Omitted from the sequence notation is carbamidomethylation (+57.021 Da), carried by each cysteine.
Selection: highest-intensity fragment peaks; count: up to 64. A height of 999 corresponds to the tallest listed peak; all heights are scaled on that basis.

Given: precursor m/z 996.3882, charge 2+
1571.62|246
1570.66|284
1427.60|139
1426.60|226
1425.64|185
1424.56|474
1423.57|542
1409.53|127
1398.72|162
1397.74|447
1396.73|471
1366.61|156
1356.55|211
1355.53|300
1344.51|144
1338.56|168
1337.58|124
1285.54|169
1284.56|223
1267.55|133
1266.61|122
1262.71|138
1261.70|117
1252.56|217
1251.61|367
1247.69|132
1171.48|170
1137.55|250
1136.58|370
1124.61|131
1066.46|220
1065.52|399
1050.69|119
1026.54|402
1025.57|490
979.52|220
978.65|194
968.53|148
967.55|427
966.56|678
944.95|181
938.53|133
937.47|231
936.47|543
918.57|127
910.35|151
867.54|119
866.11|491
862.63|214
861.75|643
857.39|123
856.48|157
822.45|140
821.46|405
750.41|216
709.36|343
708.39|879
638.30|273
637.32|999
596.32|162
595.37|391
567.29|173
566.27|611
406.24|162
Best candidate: FNCFGDDAEDLAACACR
Confidence: firm
Elemental formula: C80H118N24O30S3
Monoisotopic mass: 1990.7608 Da
Error: +0.5 ppm
Explained intensity: 62%
Bond coverage: 13 of 16
Protein match: Uncharacterized protein (CHLRE_13g580550v5, A8HTU8)
Position in protein: 182-198
Order not shown by the fragments: F1-N2, A15-R17
Peaks accounted for:
1571.62|246 [y14 13C]
1570.66|284 [y14]
1427.60|139 [b13 13C]
1426.60|226 [b13]
1425.64|185 [none]
1424.56|474 [y13 13C]
1423.57|542 [y13]
1409.53|127 [b13-NH3]
1398.72|162 [none]
1397.74|447 [none]
1396.73|471 [none]
1366.61|156 [y12]
1356.55|211 [b12 13C]
1355.53|300 [b12]
1344.51|144 [none]
1338.56|168 [b12-NH3]
1337.58|124 [b12-H2O]
1285.54|169 [b11 13C]
1284.56|223 [b11]
1267.55|133 [b11-NH3]
1266.61|122 [b11-H2O]
1262.71|138 [none]
1261.70|117 [none]
1252.56|217 [y11 13C]
1251.61|367 [y11]
1247.69|132 [none]
1171.48|170 [b10]
1137.55|250 [y10 13C]
1136.58|370 [y10]
1124.61|131 [none]
1066.46|220 [y9 13C]
1065.52|399 [y9]
1050.69|119 [none]
1026.54|402 [none]
1025.57|490 [none]
979.52|220 [none]
978.65|194 [none]
968.53|148 [none]
967.55|427 [none]
966.56|678 [none]
944.95|181 [none]
938.53|133 [none]
937.47|231 [y8 13C]
936.47|543 [y8]
918.57|127 [none]
910.35|151 [b8-NH3]
867.54|119 [none]
866.11|491 [y15²⁺]
862.63|214 [none]
861.75|643 [none]
857.39|123 [none]
856.48|157 [b7]
822.45|140 [y7 13C]
821.46|405 [y7]
750.41|216 [none]
709.36|343 [y6 13C]
708.39|879 [y6]
638.30|273 [y5 13C]
637.32|999 [y5]
596.32|162 [none]
595.37|391 [none]
567.29|173 [y4 13C]
566.27|611 [y4]
406.24|162 [y3]

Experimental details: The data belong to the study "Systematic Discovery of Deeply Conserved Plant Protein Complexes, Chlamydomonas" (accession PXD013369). Sample organism: Chlamydomonas reinhardtii. The sample: run type: fraction series; material: whole cells; fraction: 50. The protein sample was treated with trypsin for digestion. Fragmentation used: CID. Fragments were measured at unit resolution, so match them within 0.5 m/z.